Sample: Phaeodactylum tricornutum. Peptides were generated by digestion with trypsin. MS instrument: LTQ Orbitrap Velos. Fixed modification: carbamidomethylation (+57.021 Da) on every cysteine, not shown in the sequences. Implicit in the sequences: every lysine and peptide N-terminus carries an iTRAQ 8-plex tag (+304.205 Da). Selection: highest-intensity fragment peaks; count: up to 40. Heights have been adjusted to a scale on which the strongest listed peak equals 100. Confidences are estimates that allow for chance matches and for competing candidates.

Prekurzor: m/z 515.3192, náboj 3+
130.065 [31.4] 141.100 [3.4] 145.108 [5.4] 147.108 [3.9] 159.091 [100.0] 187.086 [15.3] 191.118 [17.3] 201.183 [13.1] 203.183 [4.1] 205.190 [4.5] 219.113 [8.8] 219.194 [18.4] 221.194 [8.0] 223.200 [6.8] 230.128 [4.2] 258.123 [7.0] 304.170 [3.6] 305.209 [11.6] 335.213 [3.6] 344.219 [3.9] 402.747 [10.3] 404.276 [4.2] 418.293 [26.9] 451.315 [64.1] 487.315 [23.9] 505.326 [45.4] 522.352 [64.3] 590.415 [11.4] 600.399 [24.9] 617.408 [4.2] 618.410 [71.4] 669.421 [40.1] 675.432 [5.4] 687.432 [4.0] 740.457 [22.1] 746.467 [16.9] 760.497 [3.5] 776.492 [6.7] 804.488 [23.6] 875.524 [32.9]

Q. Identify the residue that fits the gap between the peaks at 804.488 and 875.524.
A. The residue mass of alanine (A) is 71.037, which matches the gap of 71.036.

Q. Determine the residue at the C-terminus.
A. Lysine, symbol K.

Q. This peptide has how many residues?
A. It has 8 residues.

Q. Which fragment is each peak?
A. {"imm(W)": 159.091, "int. AF-CO": 191.118, "int. AF": 219.113, "int. WA-CO": 230.128, "int. WA": 258.123, "tag ion": 305.209, "y3++": 335.213, "b1": 418.293, "y1": 451.315, "b2-H2O": 487.315, "b2": 505.326, "y2": 522.352, "a3": 590.415, "b3-H2O": 600.399, "b3": 618.410, "y3": 669.421, "y4": 740.457, "a4": 776.492, "b4": 804.488, "b5": 875.524}

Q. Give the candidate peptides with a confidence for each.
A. LSIWAFAK (confidence 99%)

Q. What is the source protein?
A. ER membrane protein complex subunit 1 (PHATR_43900, B5Y4Q1), residues 144 to 151.

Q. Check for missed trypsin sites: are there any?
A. Count: 0.

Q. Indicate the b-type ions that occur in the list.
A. b1, b2, b3, b4 and b5.

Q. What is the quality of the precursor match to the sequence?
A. The calculated m/z comes out at 515.3201, for an error of -1.7 ppm.